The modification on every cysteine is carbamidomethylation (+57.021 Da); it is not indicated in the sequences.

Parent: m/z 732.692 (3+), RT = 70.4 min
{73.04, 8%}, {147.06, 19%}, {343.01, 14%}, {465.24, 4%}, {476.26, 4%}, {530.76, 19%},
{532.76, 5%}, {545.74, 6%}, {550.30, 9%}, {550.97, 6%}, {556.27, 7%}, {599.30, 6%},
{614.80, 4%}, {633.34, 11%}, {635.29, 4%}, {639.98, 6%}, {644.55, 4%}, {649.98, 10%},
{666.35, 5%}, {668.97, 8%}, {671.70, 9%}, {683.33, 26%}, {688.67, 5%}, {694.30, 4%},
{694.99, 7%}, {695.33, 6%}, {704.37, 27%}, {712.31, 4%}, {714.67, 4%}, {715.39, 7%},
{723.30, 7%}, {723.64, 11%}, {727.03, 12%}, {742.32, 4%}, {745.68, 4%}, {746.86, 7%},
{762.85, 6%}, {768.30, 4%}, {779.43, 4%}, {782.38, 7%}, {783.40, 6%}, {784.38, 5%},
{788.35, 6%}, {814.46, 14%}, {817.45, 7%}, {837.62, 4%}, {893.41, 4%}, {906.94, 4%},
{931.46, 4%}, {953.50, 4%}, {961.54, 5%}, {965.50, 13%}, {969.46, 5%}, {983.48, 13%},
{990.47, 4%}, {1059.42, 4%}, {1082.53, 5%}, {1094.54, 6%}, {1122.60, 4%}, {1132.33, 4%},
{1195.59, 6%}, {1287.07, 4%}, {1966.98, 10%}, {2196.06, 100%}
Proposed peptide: VMGDDDVKDVASFLANSGLSR (prob. 0.90)
PTMs: none
Molecular formula: C92H150N26O34S
Calculated monoisotopic mass: 2195.0528 Da
Explained intensity: 34%
Bond coverage: 5 of 20
Source protein: Fused CBS and Zn ribbon domains protein (CPM_0940, A0A1N5UH76)
Location: 80-100
Protein's organism: Cuniculiplasma divulgatum
Observed mass: 2195.054 Da
Order not fixed by the main ion series: V1-M2, G3-V10, A11-F13, N16-R21
Ion assignments:
{73.04, 8%} [unassigned], {147.06, 19%} [unassigned], {343.01, 14%} [unassigned], {465.24, 4%} [unassigned], {476.26, 4%} [unassigned], {530.76, 19%} [unassigned],
{532.76, 5%} [unassigned], {545.74, 6%} [unassigned], {550.30, 9%} [unassigned], {550.97, 6%} [unassigned], {556.27, 7%} [unassigned], {599.30, 6%} [unassigned],
{614.80, 4%} [unassigned], {633.34, 11%} [y6], {635.29, 4%} [unassigned], {639.98, 6%} [unassigned], {644.55, 4%} [unassigned], {649.98, 10%} [unassigned],
{666.35, 5%} [unassigned], {668.97, 8%} [unassigned], {671.70, 9%} [unassigned], {683.33, 26%} [unassigned], {688.67, 5%} [unassigned], {694.30, 4%} [unassigned],
{694.99, 7%} [unassigned], {695.33, 6%} [unassigned], {704.37, 27%} [y7], {712.31, 4%} [unassigned], {714.67, 4%} [unassigned], {715.39, 7%} [unassigned],
{723.30, 7%} [unassigned], {723.64, 11%} [unassigned], {727.03, 12%} [precursor-17^3], {742.32, 4%} [unassigned], {745.68, 4%} [unassigned], {746.86, 7%} [b14^2],
{762.85, 6%} [unassigned], {768.30, 4%} [unassigned], {779.43, 4%} [unassigned], {782.38, 7%} [b15^2], {783.40, 6%} [unassigned], {784.38, 5%} [unassigned],
{788.35, 6%} [unassigned], {814.46, 14%} [unassigned], {817.45, 7%} [y8], {837.62, 4%} [unassigned], {893.41, 4%} [unassigned], {906.94, 4%} [unassigned],
{931.46, 4%} [unassigned], {953.50, 4%} [unassigned], {961.54, 5%} [unassigned], {965.50, 13%} [unassigned], {969.46, 5%} [unassigned], {983.48, 13%} [y19^2],
{990.47, 4%} [unassigned], {1059.42, 4%} [unassigned], {1082.53, 5%} [unassigned], {1094.54, 6%} [unassigned], {1122.60, 4%} [y11], {1132.33, 4%} [unassigned],
{1195.59, 6%} [unassigned], {1287.07, 4%} [unassigned], {1966.98, 10%} [unassigned], {2196.06, 100%} [precursor]

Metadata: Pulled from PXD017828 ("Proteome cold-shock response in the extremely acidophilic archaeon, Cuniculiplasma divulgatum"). Sampled organism(s): Cuniculiplasma divulgatum. Cells bead-beaten in ammonium bicarbonate with protease inhibitors; RapiGest denaturation, DTT/iodoacetamide, overnight trypsin digestion; glycophosphorylase B standard spiked; nanoACQUITY UPLC with SYNAPT G2-Si label-free quantification. Experimental condition: strain: S5 (JCM 30642T); material: cells; medium: modified DSMZ medium 88. Cleavage enzyme: trypsin.